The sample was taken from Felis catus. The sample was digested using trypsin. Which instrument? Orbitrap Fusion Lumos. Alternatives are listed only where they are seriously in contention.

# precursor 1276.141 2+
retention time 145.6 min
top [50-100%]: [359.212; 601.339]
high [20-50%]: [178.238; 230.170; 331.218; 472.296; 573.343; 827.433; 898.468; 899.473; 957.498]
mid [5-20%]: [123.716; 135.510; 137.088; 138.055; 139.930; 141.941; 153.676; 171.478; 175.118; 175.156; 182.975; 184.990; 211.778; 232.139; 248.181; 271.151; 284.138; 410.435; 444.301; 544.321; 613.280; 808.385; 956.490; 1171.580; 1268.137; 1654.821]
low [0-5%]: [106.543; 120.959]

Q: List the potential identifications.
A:
1) (+229.16)-ELEPEAPWQASQPWEQALGR: confident, 99%

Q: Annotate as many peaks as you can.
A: y1 (175.118) | y2 (232.139) | y5 (544.321) | y8 (956.490) | y10 (1171.580) | b1 (359.212) | b2 (472.296) | b3 (601.339) | b5 (827.433) | b6 (898.468) | a1 (331.218) | a2 (444.301) | a3 (573.343) | internal PW (284.138) | tag ion (230.170)

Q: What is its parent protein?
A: Apolipoprotein E (NOP53, A0ABI7Y791), residues 29 to 48.

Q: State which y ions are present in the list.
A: y1, y2, y5, y8 and y10.

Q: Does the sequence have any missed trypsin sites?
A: No missed cleavages.